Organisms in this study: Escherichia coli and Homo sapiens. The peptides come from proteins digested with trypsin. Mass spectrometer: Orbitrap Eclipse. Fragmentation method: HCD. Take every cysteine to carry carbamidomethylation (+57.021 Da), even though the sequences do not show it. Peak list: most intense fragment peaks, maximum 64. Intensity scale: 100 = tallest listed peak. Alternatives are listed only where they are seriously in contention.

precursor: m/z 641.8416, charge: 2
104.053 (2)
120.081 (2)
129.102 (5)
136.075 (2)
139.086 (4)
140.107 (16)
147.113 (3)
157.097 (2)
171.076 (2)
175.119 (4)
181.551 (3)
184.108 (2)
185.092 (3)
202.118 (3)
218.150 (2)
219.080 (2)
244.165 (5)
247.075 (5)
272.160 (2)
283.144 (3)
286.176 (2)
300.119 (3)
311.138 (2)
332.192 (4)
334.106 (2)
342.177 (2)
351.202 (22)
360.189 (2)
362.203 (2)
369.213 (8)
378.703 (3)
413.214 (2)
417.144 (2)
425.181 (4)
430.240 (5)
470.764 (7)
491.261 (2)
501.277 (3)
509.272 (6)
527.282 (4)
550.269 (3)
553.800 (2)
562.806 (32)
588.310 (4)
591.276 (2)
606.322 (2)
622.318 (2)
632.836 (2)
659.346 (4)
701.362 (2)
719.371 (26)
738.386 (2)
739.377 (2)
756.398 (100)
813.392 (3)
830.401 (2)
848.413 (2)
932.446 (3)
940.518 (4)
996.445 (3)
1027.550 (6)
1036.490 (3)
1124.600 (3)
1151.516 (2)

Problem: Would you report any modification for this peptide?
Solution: Yes, the peptide has propionylation on K5.

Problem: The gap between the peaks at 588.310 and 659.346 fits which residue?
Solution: Observed difference: 71.036. Matching residue: alanine (A). Residue mass: 71.037.

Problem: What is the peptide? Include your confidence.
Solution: ASPSK[+56.0262]PASAPASR
Match confidence: 0.90
Next best: -

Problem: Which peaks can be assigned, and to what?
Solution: 756.398: y8, 562.806: y11²⁺, 351.202: PSK[+56.0262]-H2O internal, 369.213: PSK[+56.0262] internal, 470.764: y9²⁺, 509.272: b5-H2O, 1027.550: y10, 430.240: y4, 244.165: SK[+56.0262]-CO internal, 588.310: y6, 527.282: b5, 940.518: y9, 659.346: y7, 175.119: y1, 501.277: y5, 1124.600: y11, 378.703: y8²⁺, 185.092: SP internal, 157.097: SP-CO internal, 553.800: y11-H2O²⁺, 413.214: y4-NH3, 272.160: SK[+56.0262] internal, 738.386: y8-H2O, 739.377: y8-NH3, 606.322: y12²⁺, 632.836: prec-H2O²⁺